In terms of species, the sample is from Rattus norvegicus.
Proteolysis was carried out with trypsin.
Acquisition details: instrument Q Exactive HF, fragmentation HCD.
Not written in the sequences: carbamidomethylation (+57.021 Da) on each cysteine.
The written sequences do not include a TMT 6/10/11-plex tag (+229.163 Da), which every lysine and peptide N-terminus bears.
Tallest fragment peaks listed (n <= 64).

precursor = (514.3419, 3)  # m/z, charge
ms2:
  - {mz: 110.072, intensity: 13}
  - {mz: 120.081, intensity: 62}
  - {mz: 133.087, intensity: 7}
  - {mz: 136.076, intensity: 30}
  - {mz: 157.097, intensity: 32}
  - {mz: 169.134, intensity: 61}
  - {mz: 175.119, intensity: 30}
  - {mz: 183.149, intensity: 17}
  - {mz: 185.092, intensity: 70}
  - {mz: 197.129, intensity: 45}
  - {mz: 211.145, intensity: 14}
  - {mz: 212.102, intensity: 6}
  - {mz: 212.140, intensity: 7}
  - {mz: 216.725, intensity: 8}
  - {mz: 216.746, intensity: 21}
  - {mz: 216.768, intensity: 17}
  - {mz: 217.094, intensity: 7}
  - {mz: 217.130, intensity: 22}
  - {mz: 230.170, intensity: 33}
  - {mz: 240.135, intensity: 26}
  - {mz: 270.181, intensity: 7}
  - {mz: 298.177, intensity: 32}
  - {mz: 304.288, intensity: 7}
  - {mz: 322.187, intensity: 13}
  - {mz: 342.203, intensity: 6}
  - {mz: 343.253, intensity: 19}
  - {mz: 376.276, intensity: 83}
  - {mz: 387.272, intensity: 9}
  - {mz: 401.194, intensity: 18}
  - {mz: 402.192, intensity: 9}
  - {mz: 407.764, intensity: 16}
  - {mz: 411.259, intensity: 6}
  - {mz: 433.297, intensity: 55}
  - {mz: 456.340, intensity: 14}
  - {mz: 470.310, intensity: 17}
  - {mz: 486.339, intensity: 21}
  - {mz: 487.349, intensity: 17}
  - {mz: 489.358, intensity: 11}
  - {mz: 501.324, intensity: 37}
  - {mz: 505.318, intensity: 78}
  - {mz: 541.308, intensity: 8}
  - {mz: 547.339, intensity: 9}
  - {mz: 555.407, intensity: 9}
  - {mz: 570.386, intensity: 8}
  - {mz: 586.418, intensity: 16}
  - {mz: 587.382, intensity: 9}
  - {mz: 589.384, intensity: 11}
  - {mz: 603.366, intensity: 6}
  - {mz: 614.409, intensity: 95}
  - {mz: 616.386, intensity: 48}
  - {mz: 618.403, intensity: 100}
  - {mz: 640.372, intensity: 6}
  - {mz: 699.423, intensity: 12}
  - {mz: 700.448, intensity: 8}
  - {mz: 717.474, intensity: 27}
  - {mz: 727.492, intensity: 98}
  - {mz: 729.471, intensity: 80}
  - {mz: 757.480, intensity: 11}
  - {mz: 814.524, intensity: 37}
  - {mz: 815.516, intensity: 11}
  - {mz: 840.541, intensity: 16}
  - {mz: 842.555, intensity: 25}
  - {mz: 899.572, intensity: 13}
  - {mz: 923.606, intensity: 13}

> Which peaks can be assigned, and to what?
{"y3": 618.403, "b5": 727.492, "b4": 614.409, "y1": 376.276, "y2": 505.318, "y5": 814.524, "b3": 501.324, "whole tag": 230.170, "y4": 717.474, "b1": 343.253, "y5++": 407.764, "b7": 923.606, "y4-NH3": 700.448, "internal-VIE": 342.203}

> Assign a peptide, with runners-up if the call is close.
LGTLLPVIEK
Confidence: 0.99
Other candidates: none

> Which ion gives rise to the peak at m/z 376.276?
The ion at m/z 376.276 is y1, corresponding to the last residue (K), charge 1+.

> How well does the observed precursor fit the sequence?
The error is +2.1 ppm, given a calculated m/z of 514.3408.

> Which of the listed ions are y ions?
y1, y2, y3, y4 and y5.